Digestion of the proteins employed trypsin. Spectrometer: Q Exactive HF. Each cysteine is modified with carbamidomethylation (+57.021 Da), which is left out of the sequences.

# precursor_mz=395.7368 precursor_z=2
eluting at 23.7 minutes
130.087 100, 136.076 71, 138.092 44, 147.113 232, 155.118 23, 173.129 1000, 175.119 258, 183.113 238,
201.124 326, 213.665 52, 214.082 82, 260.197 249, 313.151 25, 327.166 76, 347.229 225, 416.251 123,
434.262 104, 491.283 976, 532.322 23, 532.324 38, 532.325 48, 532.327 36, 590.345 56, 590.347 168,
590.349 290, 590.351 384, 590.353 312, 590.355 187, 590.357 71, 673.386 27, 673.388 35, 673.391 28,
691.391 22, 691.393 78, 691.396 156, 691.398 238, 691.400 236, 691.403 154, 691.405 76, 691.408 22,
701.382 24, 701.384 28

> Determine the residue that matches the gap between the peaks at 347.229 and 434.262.
The distance between the peaks is 87.033, which fits the residue mass of serine (S), 87.032.

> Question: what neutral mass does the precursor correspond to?
Taking the proton mass 1.00728 off the m/z and then multiplying by 2 gives 789.459 Da.

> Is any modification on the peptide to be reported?
No, nothing to report.

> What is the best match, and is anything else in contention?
{"VTVGSSLK": "very strong"}

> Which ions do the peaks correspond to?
{"130.087": "y1-NH3", "147.113": "y1", "173.129": "a2", "183.113": "b2-H2O", "201.124": "b2", "260.197": "y2", "347.229": "y3", "416.251": "y4-H2O", "434.262": "y4", "491.283": "y5", "590.351": "y6", "673.388": "y7-H2O", "691.398": "y7"}

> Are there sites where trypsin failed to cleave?
No, none.

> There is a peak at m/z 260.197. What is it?
m/z 260.197 is assigned as y2, that is, the last 2 residues (LK), charge 1+.

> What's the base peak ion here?
What appears at m/z 173.129 is a2, namely the first 2 residues (VT), charge 1+, minus CO.